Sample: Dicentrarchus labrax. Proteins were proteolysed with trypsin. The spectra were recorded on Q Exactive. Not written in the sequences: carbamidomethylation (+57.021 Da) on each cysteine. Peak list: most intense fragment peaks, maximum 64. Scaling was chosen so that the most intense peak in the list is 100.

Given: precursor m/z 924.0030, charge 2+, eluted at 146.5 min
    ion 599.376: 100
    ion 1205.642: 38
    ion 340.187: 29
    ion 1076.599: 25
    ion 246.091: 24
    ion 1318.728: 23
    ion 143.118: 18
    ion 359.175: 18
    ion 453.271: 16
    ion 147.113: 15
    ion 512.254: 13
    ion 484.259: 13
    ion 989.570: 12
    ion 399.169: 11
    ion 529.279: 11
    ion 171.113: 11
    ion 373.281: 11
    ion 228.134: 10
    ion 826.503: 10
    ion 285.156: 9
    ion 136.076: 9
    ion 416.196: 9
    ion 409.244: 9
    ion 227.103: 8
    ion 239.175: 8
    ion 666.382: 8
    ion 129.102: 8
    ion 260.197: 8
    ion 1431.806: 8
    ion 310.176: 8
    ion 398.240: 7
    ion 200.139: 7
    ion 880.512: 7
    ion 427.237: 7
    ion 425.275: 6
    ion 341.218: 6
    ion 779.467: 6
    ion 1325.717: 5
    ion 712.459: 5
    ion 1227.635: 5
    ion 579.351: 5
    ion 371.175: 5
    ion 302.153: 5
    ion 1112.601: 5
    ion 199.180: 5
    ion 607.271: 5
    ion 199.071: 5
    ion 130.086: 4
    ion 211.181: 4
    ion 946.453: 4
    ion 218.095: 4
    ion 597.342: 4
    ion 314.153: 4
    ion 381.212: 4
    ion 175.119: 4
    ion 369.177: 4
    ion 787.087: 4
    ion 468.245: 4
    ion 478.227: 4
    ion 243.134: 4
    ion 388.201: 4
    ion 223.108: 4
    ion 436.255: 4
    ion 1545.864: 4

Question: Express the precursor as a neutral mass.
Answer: 1845.991 Da; that is (m/z − 1.00728) times 2.

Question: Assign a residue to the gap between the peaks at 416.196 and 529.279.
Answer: The spacing comes out at 113.083. That corresponds to leucine or isoleucine (L/I), residue mass 113.084.

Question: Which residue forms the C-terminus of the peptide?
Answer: K, that is, lysine.

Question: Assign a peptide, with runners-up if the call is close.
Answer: GIMNLLESYNIPELIK
Est. probability: 0.99

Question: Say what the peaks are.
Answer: 147.113 = y1 | 260.197 = y2 | 373.281 = y3 | 599.376 = y5 | 712.459 = y6 | 826.503 = y7 | 989.570 = y8 | 1076.599 = y9 | 1205.642 = y10 | 1318.728 = y11 | 1431.806 = y12 | 1545.864 = y13 | 171.113 = b2 | 302.153 = b3 | 416.196 = b4 | 529.279 = b5 | 129.102 = y1-H2O | 130.086 = y1-NH3 | 399.169 = b4-NH3 | 512.254 = b5-NH3 | 143.118 = a2 | 388.201 = a4 | 200.139 = internal NL-CO | 218.095 = internal MN-CO | 227.103 = internal PE | 228.134 = internal NL | 243.134 = internal LE | 246.091 = internal MN | 340.187 = internal IPE | 341.218 = internal NLL | 359.175 = internal IMN | 453.271 = internal IPEL | 478.227 = internal SYNI | 136.076 = Y immonium

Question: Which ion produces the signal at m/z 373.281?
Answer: Peak m/z 373.281 -> y3: the last 3 residues (LIK), charge 1+.

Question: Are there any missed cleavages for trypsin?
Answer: No.

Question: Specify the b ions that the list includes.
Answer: b2, b3, b4 and b5.